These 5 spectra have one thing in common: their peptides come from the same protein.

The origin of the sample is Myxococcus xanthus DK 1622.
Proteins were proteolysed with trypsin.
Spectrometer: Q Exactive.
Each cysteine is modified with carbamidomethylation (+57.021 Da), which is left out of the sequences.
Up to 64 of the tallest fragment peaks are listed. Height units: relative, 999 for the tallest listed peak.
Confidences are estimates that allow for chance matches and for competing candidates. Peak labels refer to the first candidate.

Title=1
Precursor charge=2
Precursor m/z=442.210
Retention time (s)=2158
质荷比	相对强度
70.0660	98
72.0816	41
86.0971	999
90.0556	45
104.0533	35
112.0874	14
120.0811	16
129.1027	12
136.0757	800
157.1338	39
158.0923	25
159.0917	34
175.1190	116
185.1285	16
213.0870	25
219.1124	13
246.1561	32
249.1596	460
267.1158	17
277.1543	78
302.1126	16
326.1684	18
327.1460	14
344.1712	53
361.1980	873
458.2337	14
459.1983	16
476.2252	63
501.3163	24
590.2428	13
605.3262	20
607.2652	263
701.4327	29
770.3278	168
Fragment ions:
175.12 → y_1 +R
476.23 → y_4 +GPM[Oxidation]
607.27 → y_5 +M
770.33 → y_6 +Y
277.15 → b_2 +LY
158.09 → y_1-NH3
459.20 → y_4-NH3
590.24 → y_5-NH3
249.16 → a_2
302.11 → internal GPM[Oxidation]
70.07 → P immonium
86.10 → L/I immonium
104.05 → M immonium
112.09 → R-NH3 immonium
136.08 → Y immonium
Rank 1: LYMGPM[Oxidation]R, probability 0.99

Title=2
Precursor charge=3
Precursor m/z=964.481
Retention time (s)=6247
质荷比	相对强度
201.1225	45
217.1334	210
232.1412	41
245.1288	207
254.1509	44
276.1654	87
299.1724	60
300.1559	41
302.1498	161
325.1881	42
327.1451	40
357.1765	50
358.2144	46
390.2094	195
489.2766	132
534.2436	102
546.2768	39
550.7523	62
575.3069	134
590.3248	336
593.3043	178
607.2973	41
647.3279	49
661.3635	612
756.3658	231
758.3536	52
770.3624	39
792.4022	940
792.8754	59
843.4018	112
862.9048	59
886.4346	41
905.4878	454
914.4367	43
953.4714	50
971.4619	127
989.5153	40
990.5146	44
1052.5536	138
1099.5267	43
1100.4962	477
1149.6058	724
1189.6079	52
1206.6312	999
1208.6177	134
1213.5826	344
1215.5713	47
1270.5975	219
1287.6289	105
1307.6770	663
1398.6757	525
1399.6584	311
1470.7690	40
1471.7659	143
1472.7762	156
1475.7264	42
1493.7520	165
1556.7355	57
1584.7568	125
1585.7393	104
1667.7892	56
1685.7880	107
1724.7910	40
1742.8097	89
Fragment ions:
276.17 → y_2 +TR
390.21 → y_3 +N
489.28 → y_4 +V
590.32 → y_5 +T
661.36 → y_6 +A
792.40 → y_7 +M
905.49 → y_8 +L
1052.55 → y_9 +F
1149.61 → y_10 +P
575.31 → y_10²⁺
1206.63 → y_11 +G
1307.68 → y_12 +T
1493.75 → y_13 +W
300.16 → b_3 +DAL
357.18 → b_4 +G
593.30 → b_6 +VH
756.37 → b_7 +Y
843.40 → b_8 +S
971.46 → b_9 +Q
1100.50 → b_10 +E
550.75 → b_10²⁺
1213.58 → b_11 +L
607.30 → b_11²⁺
1270.60 → b_12 +G
1398.68 → b_13 +Q
1584.76 → b_14 +W
792.88 → b_14²⁺
1685.79 → b_15 +T
1742.81 → b_16 +G
1189.61 → y_11-NH3
1287.63 → y_23-H2O²⁺
1667.79 → b_15-H2O
1724.79 → b_16-H2O
862.90 → b_16-H2O²⁺
201.12 → internal TV
217.13 → internal PF-CO
245.13 → internal PF
299.17 → internal LGQ
302.15 → internal GPF
358.21 → internal PFL
Rank 1: DALGVHYSQELGQWTGPFLMATVNTR, probability 0.99

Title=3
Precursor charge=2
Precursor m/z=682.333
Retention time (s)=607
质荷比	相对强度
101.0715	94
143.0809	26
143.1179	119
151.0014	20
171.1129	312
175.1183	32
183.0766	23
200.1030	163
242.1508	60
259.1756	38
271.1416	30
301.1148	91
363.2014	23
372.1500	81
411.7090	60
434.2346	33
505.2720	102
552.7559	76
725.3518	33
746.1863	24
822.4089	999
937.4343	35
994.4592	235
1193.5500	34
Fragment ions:
175.12 → y_1 +R
363.20 → y_3 +TS
434.23 → y_4 +A
505.27 → y_5 +A
725.35 → y_7 +GY
822.41 → y_8 +P
411.71 → y_8²⁺
937.43 → y_9 +D
994.46 → y_10 +G
1193.55 → y_12 +AQ
171.11 → b_2 +VA
242.15 → b_3 +A
552.76 → y_11-H2O²⁺
143.12 → a_2
143.08 → internal AA
200.10 → internal AQ
271.14 → internal AAQ
301.11 → internal QGD
372.15 → internal AQGD
101.07 → Q immonium
Rank 1: VAAQGDPGYAATSR, probability 0.99

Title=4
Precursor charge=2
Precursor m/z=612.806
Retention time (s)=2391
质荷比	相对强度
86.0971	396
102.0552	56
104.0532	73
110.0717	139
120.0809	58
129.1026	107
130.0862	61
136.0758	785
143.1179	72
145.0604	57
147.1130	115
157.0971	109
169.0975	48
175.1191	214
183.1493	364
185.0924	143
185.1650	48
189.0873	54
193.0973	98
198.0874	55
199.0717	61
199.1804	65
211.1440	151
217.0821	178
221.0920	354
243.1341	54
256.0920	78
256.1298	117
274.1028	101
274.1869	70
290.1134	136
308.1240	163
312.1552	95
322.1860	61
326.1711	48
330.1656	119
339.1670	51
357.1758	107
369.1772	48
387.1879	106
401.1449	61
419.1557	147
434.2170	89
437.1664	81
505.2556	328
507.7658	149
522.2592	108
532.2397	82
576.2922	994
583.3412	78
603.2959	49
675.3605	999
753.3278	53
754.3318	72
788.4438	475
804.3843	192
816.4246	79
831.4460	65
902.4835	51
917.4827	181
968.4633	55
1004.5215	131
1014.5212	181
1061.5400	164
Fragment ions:
175.12 → y_1 +R
274.19 → y_2 +V
434.22 → y_3 +C
505.26 → y_4 +A
576.29 → y_5 +A
675.36 → y_6 +V
788.44 → y_7 +L
917.48 → y_8 +E
1004.52 → y_9 +S
1061.54 → y_10 +G
221.09 → b_2 +YG
308.12 → b_3 +S
437.17 → b_4 +E
290.11 → b_3-H2O
419.16 → b_4-H2O
532.24 → b_5-H2O
193.10 → a_2
145.06 → internal GS
189.09 → internal SE-CO
199.07 → internal SE-H2O
217.08 → internal SE
243.13 → internal EL
256.09 → internal GSE-H2O
274.10 → internal GSE
312.16 → internal SEL-H2O
330.17 → internal SEL
387.19 → internal GSEL
86.10 → L/I immonium
102.06 → E immonium
136.08 → Y immonium
Rank 1: YGSELVAACVR, probability 0.99

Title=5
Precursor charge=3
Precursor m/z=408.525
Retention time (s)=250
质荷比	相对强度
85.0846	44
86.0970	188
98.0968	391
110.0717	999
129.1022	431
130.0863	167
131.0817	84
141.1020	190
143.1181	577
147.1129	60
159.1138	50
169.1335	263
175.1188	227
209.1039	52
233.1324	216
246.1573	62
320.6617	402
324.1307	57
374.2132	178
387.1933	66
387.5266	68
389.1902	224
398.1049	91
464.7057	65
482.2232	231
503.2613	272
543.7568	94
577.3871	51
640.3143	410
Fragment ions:
175.12 → y_1 +R
246.16 → y_2 +A
374.21 → y_3 +Q
503.26 → y_4 +E
640.31 → y_5 +H
320.66 → y_5²⁺
389.19 → y_6²⁺ +H
482.22 → y_8²⁺ +DA
233.13 → a_2
387.19 → p-CH4SO³⁺
209.10 → internal AH
324.13 → internal DAH
86.10 → L/I immonium
110.07 → H immonium
387.53 → p-CH4SO³⁺ iso1
Rank 1: M[Oxidation]IDAHHEQAR, probability 0.99

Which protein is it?
Saccharopine dehydrogenase NADP binding domain-containing protein (MXAN_4435, Q1D417).

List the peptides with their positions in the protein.
YGSELVAACVR (98-108), MIDAHHEQAR (126-135), LYMGPMR (176-182), DALGVHYSQELGQWTGPFLMATVNTR (229-254), VAAQGDPGYAATSR (357-370).

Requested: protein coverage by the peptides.
68 of the 419 residues, or 16%.